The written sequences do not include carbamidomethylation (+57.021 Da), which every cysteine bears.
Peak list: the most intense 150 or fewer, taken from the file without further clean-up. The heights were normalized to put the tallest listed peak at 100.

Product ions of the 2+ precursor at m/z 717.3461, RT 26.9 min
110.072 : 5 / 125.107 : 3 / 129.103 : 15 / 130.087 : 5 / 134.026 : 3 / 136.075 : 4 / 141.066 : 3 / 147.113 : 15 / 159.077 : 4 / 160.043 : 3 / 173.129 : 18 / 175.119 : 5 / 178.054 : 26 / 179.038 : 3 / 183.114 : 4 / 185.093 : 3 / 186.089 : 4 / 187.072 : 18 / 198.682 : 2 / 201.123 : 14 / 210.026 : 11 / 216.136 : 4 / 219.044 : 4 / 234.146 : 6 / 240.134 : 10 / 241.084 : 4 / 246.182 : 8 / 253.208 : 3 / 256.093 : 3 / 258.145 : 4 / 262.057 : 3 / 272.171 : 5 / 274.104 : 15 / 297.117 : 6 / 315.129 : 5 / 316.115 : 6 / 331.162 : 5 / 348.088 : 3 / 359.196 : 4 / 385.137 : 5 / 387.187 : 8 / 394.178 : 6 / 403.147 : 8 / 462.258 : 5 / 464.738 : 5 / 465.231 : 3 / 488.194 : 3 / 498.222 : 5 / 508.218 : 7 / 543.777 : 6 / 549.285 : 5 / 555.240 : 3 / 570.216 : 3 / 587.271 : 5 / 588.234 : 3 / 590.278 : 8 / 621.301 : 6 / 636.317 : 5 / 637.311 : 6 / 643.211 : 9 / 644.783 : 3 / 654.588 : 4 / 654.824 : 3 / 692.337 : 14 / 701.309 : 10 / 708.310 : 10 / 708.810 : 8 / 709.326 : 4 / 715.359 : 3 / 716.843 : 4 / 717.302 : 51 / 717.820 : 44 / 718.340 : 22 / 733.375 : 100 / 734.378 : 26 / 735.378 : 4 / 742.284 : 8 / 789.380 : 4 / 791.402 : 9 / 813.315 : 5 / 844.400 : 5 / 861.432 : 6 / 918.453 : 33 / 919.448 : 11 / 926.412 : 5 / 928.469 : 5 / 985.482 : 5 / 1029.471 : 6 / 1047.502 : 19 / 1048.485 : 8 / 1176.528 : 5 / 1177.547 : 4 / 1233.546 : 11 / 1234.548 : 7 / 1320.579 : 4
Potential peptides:
1. LSGEEGQPSSSEVK, probability 0.99
Modifications: none | Molecular formula: C58H96N16O26 | Theoretical neutral mass: 1432.6682 Da | Matched intensity: 52% | Cleavages seen: 12 of 13 | Neutral mass: 1432.678 Da
Marked peaks: y1-H2O (129.10), y1-NH3 (130.09), y1 (147.11), int. GE-CO (159.08), a2 (173.13), b2-H2O (183.11), int. PS (185.09), int. GQ (186.09), int. GE (187.07), b2 (201.12), b3-H2O (240.13), y2 (246.18), int. SGE-H2O (256.09), b3 (258.15), int. SGE (274.10), int. EGQ-H2O (297.12), int. EGQ (315.13), int. GEE (316.12), b4 (387.19), int. SGEE (403.15), y4 (462.26), b5-H2O (498.22), y5 (549.29), b6-H2O (555.24), int. PSSSEV (587.27), y6 (636.32), b7 (701.31), y7-H2O (715.36), y7 (733.38), y7 iso1 (734.38), y7 iso2 (735.38), y8-NH3 (844.40), y8 (861.43), y9 (918.45), y10-H2O (1029.47), y10 (1047.50), y11 (1176.53), y12 (1233.55), y12 iso1 (1234.55), y13 (1320.58)

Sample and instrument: The protease used was trypsin. Run on Q Exactive, fragmented with HCD.